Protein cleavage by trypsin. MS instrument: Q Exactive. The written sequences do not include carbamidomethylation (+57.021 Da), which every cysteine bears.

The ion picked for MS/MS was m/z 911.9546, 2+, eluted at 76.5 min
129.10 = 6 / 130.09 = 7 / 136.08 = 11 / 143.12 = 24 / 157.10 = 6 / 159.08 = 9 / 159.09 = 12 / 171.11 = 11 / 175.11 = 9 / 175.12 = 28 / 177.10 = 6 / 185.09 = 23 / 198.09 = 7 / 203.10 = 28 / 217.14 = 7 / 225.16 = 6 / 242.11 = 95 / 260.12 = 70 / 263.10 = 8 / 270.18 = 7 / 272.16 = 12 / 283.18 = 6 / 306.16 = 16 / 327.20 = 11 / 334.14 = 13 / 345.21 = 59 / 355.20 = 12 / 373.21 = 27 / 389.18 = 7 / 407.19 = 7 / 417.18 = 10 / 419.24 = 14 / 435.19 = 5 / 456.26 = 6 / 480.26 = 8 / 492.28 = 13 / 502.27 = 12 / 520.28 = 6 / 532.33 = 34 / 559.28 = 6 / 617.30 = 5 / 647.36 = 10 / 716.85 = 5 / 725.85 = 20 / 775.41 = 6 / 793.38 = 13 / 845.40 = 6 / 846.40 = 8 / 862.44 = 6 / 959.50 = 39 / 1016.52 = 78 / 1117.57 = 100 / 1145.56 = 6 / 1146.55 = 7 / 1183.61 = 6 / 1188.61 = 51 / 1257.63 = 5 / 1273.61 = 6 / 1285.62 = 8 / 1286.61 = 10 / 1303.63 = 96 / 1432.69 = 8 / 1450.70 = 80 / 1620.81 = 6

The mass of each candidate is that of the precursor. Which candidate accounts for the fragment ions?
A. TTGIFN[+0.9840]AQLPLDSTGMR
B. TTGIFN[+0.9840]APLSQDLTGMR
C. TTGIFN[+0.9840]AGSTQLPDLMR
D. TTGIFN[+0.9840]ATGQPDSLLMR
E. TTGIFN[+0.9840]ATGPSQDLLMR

E, that is, TTGIFN[+0.9840]ATGPSQDLLMR. Matched fragment ions of the b and y series: 13 for A, 13 for B, 14 for C, 18 for D and 21 for E.

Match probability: 99%
Peak annotations: 175.12 [y1], 306.16 [y2], 419.24 [y3], 532.33 [y4], 647.36 [y5], 775.41 [y6], 862.44 [y7], 959.50 [y8], 480.26 [y8(2+)], 1016.52 [y9], 1117.57 [y10], 559.28 [y10(2+)], 1188.61 [y11], 1303.63 [y12], 1450.70 [y13], 725.85 [y13(2+)], 1620.81 [y15], 203.10 [b2], 260.12 [b3], 373.21 [b4], 520.28 [b5], 1285.62 [y12-18], 1286.61 [y12-17], 1432.69 [y13-18], 716.85 [y13-18(2+)], 185.09 [b2-18], 242.11 [b3-18], 355.20 [b4-18], 502.27 [b5-18], 617.30 [b6-18], 846.40 [b9-18], 175.11 [a2], 345.21 [a4], 492.28 [a5], 143.12 [int GI-28], 159.08 [int TG], 171.11 [int GI], 263.10 [int FN[+0.9840]], 272.16 [int TGI], 334.14 [int FN[+0.9840]A], 435.19 [int FN[+0.9840]AT]